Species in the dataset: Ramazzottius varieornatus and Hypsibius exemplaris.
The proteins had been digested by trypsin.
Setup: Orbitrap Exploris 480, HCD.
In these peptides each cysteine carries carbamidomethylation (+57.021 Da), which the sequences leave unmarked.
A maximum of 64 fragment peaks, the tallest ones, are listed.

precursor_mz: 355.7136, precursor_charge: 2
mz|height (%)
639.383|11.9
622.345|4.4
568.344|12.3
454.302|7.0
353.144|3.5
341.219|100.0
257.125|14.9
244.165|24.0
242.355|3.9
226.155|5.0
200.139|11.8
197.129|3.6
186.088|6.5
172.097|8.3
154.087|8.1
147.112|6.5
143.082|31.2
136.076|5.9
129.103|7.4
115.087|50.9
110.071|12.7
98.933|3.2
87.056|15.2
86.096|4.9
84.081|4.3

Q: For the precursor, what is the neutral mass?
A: Neutral mass: 709.413 Da; formula: (m/z − 1.00728) × 2.

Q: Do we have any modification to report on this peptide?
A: No modification to report.

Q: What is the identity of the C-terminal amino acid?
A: It is lysine (K).

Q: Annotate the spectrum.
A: y1+ (147.112) | y2+ (244.165) | y3+ (341.219) | y4+ (454.302) | y5+ (568.344) | y6+ (639.383) | b2+ (143.082) | b3+ (257.125) | y1-H2O+ (129.103) | y2-H2O+ (226.155) | a2+ (115.087) | int. AN (186.088) | imm(K-NH3) (84.081) | imm(L/I) (86.096) | imm(N) (87.056)

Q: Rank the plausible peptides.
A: AANIPPK - confident, 99%

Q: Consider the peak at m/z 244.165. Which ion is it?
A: m/z 244.165 is identified as y2+, representing the last 2 residues (PK), charge 1+.

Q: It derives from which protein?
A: SAHS4 (RvY_02365-1, A0A1D1UN89, Ramazzottius varieornatus), residues 54 to 60.

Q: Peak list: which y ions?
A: y1, y2, y3, y4, y5 and y6.